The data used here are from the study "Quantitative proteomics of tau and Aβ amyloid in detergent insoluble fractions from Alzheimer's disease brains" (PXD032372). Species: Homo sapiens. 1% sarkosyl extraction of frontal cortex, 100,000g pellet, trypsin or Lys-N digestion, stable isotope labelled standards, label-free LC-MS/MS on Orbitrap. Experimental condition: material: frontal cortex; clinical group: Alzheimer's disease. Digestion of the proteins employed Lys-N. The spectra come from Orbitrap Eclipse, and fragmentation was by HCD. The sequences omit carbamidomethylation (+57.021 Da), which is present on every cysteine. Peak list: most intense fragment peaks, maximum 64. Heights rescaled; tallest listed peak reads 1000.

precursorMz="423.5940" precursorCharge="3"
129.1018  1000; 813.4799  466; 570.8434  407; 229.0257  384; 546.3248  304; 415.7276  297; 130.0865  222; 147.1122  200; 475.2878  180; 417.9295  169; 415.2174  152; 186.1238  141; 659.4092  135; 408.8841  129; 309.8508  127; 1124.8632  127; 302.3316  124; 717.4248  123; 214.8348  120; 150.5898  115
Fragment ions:
* 147.1122 = y1 +K
* 475.2878 = y5
* 546.3248 = y6 +A
* 659.4092 = y7 +L
* 813.4799 = y9 +GP
* 570.8434 = y13^2
* 129.1018 = y1-H2O
* 130.0865 = y1-NH3
Shortlist: {"KAAGKGPLATGGIK": "90%"}
Mods: none
Molecular formula: C56H101N17O16
Explained intensity: 59%
Bonds covered: 6 of 13
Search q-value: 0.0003
From protein: Translation machinery-associated protein 7 (TMA7, Q9Y2S6)
Residues: 46-59
Observed mass: 1267.760 Da